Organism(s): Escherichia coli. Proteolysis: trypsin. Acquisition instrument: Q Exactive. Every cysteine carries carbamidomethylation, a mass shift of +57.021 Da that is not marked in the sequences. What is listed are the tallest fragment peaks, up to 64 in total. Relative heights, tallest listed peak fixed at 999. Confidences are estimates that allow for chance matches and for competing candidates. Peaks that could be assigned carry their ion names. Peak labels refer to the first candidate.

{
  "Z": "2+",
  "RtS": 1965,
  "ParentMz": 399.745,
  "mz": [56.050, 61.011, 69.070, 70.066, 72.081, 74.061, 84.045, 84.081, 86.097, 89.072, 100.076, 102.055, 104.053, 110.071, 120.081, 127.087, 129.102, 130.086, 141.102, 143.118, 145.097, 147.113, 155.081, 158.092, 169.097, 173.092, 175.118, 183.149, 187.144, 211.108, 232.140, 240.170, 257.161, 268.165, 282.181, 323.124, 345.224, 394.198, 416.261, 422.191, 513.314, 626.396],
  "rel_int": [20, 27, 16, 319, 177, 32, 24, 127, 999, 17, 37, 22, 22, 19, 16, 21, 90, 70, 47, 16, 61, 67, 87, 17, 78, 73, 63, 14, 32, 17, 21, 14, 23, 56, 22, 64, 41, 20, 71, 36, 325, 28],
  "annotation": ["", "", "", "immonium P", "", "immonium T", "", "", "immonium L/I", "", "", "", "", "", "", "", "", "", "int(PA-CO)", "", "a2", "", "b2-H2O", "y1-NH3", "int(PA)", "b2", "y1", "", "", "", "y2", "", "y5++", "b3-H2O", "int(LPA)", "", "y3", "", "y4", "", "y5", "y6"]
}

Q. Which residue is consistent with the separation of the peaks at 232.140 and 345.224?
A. The step is 113.084; leucine or isoleucine (L/I) has residue mass 113.084 and matches it.

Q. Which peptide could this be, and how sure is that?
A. ATLPAIGR
Chance of being right: 99%
Not ruled out: none

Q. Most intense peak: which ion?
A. The peak at m/z 86.097 is the ion immonium L/I, which here means the immonium ion of leucine or isoleucine.

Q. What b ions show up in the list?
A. b2.